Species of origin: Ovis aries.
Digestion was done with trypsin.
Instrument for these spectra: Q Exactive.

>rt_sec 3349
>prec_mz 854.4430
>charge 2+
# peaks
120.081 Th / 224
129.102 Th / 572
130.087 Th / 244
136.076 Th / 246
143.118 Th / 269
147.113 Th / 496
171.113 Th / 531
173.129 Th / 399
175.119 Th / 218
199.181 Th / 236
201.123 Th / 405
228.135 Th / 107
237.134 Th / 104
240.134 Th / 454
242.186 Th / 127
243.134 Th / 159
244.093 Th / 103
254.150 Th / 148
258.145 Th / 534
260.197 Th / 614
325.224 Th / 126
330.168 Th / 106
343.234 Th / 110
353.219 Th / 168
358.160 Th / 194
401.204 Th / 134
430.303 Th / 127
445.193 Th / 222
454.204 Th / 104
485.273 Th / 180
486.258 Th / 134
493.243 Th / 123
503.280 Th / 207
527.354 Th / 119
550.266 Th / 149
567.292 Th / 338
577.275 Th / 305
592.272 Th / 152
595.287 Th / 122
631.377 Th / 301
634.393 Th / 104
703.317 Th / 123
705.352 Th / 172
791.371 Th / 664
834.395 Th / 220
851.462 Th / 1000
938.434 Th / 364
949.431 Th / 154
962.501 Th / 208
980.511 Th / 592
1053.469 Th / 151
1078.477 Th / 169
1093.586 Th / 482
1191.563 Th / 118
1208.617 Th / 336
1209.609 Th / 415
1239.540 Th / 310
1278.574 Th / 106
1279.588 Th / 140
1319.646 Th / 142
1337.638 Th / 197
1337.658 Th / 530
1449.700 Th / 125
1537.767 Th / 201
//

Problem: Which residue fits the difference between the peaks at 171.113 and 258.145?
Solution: The distance between the peaks is 87.032, which fits the residue mass of serine (S), 87.032.

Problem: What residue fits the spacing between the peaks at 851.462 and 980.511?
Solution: For a gap of 129.049, the match is glutamate (E), with residue mass 129.043.

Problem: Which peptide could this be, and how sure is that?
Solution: VASLEDLEGYKQDLK 99%

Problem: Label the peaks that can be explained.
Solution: y1 147.113, y2 260.197, y4 503.280, y5 631.377, y7 851.462, y8 980.511, y9 1093.586, y10 1208.617, y11 1337.658, y13 1537.767, b2 171.113, b3 258.145, y1-18 129.102, y1-17 130.087, y2-18 242.186, y4-18 485.273, y4-17 486.258, y8-18 962.501, y11-18 1319.646, b3-18 240.134, b4-18 353.219, a2 143.118, internal-SL-28 173.129, internal-SL 201.123, internal-LE 243.134, internal-QD 244.093, internal-SLE 330.168, internal-LED 358.160, internal-ASLE 401.204, internal-SLED 445.193, imm Y 136.076

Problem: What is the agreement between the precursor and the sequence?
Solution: The calculated value is m/z 854.4436, and the resulting error is -0.7 ppm.